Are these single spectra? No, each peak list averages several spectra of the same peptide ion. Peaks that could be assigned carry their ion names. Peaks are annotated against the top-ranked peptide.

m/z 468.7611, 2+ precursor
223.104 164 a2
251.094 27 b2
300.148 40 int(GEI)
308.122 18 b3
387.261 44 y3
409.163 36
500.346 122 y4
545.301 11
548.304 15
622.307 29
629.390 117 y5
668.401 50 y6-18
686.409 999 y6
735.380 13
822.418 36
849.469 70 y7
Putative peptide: SYGEIVLR
Match confidence: confident, 99%
PTMs: none; Monoisotopic mass: 935.5076 Da; Share of listed intensity explained: 92%; Cleavages seen: 5 of 7; Residues whose order the peaks leave open: V6-R8

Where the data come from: The sample analysed here came from Zea mays. Spectra were acquired by CID fragmentation.